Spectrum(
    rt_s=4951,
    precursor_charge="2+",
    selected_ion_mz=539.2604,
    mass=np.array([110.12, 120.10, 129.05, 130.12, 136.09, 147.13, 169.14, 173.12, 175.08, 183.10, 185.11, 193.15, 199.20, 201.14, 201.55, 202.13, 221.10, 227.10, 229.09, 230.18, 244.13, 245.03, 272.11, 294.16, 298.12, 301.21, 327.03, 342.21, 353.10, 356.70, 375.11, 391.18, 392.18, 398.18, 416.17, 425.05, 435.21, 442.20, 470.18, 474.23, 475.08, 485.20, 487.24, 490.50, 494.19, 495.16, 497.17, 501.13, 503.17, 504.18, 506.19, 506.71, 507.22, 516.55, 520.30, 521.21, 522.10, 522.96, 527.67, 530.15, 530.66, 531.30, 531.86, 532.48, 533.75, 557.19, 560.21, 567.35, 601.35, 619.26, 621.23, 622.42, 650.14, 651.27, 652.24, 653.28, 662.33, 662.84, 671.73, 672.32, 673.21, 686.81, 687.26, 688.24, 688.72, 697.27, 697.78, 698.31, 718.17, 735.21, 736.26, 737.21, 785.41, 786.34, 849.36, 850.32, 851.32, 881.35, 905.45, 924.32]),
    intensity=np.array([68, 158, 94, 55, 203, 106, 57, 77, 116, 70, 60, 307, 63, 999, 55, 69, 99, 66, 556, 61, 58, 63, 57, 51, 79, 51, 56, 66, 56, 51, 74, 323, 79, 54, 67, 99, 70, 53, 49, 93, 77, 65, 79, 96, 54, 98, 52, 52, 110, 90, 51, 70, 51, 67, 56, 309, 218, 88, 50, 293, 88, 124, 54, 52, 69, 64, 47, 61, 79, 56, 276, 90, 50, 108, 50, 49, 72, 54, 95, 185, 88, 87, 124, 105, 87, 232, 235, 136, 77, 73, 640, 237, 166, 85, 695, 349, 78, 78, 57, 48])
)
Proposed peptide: DLLDTEPM[+15.9949]K
Confidence: confident
Monoisotopic mass: 1076.5060 Da | Intensity explained: 42% | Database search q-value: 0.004 | Source protein: Serine/threonine-protein kinase 31 (Stk31, Q99MW1) | Protein positions: 730-738 | Protein's organism: Mus musculus
Labelled peaks: y1-H2O at 129.05, y1 at 147.13, a2 at 201.14, b2 at 229.09, y2 at 294.16, b3 at 342.21, y3 at 391.18, y3 isotope at 392.18, y4-NH3 at 503.17, y4 at 520.30, parent-H2O 2+ at 530.15, y5 at 621.23, y5 isotope at 622.42, b6 at 687.26, y6 at 736.26, y6 isotope at 737.21, y7 at 849.36, y7 isotope at 850.32

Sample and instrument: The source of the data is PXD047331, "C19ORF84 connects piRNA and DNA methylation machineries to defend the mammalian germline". Derived from Mus musculus. For digestion, trypsin was used. The instrument was Orbitrap Fusion Lumos, and the fragmentation method was HCD. Fragment masses are of low resolution, good to about 0.5 m/z.